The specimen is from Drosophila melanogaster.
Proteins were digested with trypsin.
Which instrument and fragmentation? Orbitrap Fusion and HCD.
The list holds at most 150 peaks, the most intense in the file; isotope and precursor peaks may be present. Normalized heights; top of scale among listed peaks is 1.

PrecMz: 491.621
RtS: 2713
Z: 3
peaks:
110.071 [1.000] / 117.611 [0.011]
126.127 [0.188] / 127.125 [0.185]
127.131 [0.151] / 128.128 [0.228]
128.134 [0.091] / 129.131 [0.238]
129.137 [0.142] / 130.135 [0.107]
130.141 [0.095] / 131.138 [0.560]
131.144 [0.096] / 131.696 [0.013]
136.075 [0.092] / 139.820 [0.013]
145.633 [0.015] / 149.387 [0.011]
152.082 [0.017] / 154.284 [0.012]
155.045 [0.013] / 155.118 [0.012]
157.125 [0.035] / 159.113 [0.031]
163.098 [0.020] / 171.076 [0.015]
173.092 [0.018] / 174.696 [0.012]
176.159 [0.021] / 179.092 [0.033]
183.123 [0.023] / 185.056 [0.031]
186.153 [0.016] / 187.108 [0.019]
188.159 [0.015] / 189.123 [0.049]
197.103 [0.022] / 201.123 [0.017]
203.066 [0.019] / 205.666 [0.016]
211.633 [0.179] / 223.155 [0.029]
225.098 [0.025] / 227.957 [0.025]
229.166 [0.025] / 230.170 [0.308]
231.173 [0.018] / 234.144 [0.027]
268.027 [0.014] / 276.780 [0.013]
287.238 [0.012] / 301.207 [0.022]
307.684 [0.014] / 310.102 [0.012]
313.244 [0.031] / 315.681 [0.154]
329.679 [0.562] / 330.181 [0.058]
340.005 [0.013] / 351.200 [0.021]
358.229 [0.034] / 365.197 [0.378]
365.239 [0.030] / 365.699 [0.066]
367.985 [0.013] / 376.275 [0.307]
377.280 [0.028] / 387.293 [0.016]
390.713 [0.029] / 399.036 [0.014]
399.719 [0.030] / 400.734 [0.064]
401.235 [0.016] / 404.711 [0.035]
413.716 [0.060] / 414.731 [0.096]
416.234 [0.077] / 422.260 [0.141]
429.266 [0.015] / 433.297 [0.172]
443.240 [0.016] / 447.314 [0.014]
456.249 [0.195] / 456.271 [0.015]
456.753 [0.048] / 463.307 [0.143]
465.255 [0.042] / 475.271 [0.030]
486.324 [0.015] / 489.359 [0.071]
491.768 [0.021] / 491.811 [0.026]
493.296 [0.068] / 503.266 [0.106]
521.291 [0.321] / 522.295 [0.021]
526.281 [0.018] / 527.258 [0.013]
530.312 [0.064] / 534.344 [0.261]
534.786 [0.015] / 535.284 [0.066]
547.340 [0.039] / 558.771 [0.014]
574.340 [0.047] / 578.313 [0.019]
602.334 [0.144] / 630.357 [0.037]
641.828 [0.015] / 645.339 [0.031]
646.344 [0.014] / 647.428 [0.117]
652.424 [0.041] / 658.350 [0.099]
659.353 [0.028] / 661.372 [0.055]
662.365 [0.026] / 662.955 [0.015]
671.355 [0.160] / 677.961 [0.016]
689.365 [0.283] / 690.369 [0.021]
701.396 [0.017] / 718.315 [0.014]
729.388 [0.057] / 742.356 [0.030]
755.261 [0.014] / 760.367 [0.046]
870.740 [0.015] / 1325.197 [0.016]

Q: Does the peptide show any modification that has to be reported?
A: Yes, it is modified: a TMT 6/10/11-plex tag on the N-terminus and a TMT 6/10/11-plex tag on K10.

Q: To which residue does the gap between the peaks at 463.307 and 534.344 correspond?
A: Difference 71.037, in line with alanine (A) (residue mass 71.037).

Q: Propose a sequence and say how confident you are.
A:
1) [TMT6plex]-ADSVSHLASK[TMT6plex], very high

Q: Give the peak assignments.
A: {"376.275": "y1", "463.307": "y2", "534.344": "y3", "647.428": "y4", "301.207": "b1", "416.234": "b2", "503.266": "b3", "602.334": "b4", "689.365": "b5", "413.716": "b6++", "578.313": "y9-NH3++", "671.355": "b5-H2O", "404.711": "b6-H2O++", "475.271": "a3", "574.340": "a4", "661.372": "a5", "110.071": "H immonium", "230.170": "cleaved tag", "126.127": "tag reporter", "127.125": "tag reporter", "127.131": "tag reporter", "128.128": "tag reporter", "128.134": "tag reporter", "129.131": "tag reporter", "129.137": "tag reporter", "130.135": "tag reporter", "130.141": "tag reporter", "131.138": "tag reporter", "131.144": "tag reporter", "231.173": "cleaved tag isotope", "377.280": "y1 isotope", "690.369": "b5 isotope"}

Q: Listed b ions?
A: b1, b2, b3, b4, b5 and b6.

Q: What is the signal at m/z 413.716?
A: m/z 413.716: b6++, the first 6 residues (ADSVSH), charge 2+.